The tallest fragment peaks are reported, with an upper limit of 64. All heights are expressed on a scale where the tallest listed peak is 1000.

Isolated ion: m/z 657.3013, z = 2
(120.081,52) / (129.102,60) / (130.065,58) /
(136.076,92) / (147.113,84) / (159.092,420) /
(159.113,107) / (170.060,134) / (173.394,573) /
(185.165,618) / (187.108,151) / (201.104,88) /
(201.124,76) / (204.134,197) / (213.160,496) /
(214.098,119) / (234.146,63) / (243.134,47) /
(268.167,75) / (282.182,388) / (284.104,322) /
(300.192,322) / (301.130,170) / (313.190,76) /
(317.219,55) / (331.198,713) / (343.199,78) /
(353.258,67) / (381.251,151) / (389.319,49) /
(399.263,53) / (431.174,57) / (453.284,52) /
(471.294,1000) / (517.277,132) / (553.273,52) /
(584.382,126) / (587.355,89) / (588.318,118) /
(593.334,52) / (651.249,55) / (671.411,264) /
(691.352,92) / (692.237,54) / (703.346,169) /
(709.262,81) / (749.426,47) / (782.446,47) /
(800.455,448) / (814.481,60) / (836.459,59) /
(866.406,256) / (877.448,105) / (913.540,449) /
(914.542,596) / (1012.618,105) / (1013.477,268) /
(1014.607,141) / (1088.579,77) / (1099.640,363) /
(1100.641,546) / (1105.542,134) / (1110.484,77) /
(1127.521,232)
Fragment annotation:
  147.113 y1 +K
  234.146 y2 +S
  331.198 y3 +P
  517.277 y4 +W
  588.318 y5 +A
  703.346 y6 +D
  866.406 y7 +Y
  1013.477 y8 +F
  1127.521 y9 +N
  301.130 b2 +WN
  129.102 y1-H2O
  313.190 y3-H2O
  1110.484 y9-NH3
  284.104 b2-NH3
  431.174 b3-NH3
  709.262 b5-NH3
  120.081 imm F
  136.076 imm Y
  159.092 imm W
Top candidate: WNFYDAWPSK
ID confidence: 99%
Monoisotopic mass: 1312.5877 Da | Error: +0.3 ppm | Bond coverage: 9 of 9 | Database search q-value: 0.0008 | Source protein: T4-like virus tail tube protein gp19 (FEAC_09130, A0A0D8FVS7) | Neutral mass: 1312.588 Da | Residues whose order the peaks leave open: none
Probable second peptide in the scan: VLSVLESLPGIGK, 2+, precursor 656.40. Ions: y2 204.134, b2 213.160, b3 300.192, y3 317.219, b4 399.263, y5 471.294, y6 584.382, y7 671.411, y8 800.455, y9 913.540, y11 1099.640

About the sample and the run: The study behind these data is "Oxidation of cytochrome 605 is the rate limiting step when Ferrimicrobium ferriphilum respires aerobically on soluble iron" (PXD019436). Derived from Ferrimicrobium acidiphilum DSM 19497. Sample details: run type: fraction series; strain: DSM 19497; material: cells; fraction: basic reverse phase fraction 01. Digestion was done with trypsin. Fragmentation was carried out by HCD, with Orbitrap Fusion as the instrument.